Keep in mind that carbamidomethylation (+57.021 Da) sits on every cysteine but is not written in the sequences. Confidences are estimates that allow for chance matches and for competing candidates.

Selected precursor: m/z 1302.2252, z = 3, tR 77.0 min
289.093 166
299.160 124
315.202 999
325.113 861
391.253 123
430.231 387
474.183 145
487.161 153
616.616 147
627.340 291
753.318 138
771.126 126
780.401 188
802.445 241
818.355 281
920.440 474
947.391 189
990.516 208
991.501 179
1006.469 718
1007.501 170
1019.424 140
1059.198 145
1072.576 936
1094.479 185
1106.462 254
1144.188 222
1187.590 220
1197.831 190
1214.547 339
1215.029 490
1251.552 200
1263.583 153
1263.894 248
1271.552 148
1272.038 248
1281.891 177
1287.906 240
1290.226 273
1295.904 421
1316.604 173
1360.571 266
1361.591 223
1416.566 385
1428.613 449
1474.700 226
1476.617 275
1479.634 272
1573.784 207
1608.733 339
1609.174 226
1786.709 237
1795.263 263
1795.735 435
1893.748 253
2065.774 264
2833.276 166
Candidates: {"DASEASKEETPSEN(deam)GMNNGDHEVASEDGPSSVSKDPAK picked at isotope +1": "likely", "DASEASKEETPSEN(deam)GMNN(deam)GDHEVASEDGPSSVSKDPAK": "unlikely"}
Peak labels for the first candidate: 315.202 y3 | 430.231 y4 | 1072.576 y11 | 1187.590 y12 | 1474.700 y15 | 1573.784 y16 | 920.440 y18++ | 1006.469 y20++ | 1214.547 y24++ | 1272.038 y25++ | 1428.613 y28++ | 474.183 b5 | 818.355 b8 | 947.391 b9 | 1361.591 b13 | 1476.617 b14 | 1416.566 b27++ | 1795.263 b35++ | 627.340 y6-H2O | 1786.709 b35-NH3++ | 1295.904 precursor-H2O+++

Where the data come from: The digestion used trypsin. Acquired on Q Exactive.